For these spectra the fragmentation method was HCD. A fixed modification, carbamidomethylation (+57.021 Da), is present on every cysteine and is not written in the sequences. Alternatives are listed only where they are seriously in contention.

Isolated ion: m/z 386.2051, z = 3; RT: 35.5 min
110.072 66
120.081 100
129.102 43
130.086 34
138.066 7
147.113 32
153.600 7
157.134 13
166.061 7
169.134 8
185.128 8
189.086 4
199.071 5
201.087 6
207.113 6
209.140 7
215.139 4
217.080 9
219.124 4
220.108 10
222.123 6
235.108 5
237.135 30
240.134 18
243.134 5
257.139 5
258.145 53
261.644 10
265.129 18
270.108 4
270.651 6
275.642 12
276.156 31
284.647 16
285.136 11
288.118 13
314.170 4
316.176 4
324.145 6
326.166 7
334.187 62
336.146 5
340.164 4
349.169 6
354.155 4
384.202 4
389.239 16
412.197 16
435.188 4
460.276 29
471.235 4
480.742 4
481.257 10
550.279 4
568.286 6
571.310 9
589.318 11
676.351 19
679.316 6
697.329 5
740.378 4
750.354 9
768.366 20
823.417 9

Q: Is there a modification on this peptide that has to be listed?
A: Nope.

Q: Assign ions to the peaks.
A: y_1 (147.11); y_2 (276.16); y_3 (389.24); y_4 (460.28); y_5 (589.32); y_6 (676.35); y_7 (823.42); y_8 2+ (480.74); b_3 (334.19); b_4 (481.26); b_5 (568.29); b_5 2+ (284.65); b_6 (697.33); b_6 2+ (349.17); b_7 (768.37); y_1-H2O (129.10); y_1-NH3 (130.09); y_2-H2O (258.15); y_5-H2O (571.31); b_3-H2O (316.18); b_5-H2O (550.28); b_5-H2O 2+ (275.64); b_6-H2O (679.32); b_6-H2O 2+ (340.16); b_7-H2O (750.35); a_2 (169.13); internal AI-CO (157.13); internal AI (185.13); internal SE-CO (189.09); internal SE-H2O (199.07); internal EA (201.09); internal FS-CO (207.11); internal VH-CO (209.14); internal IE-CO (215.14); internal SE (217.08); internal FS (235.11); internal VH (237.14); internal IE (243.13); internal HF-CO (257.14); internal SEA-H2O (270.11); internal HF (285.14); internal SEA (288.12); internal EAI (314.17); internal VHF (384.20); internal FSEA (435.19); internal VHFS (471.24); imm H (110.07); imm F (120.08)

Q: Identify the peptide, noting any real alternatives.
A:
  PVHFSEAIEK: near certain, 99%

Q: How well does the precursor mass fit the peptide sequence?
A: The expected m/z is 386.2048, making the error +0.9 ppm.

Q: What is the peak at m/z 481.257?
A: mz=481.257; ion=b_4; description=the first 4 residues (PVHF), charge 1+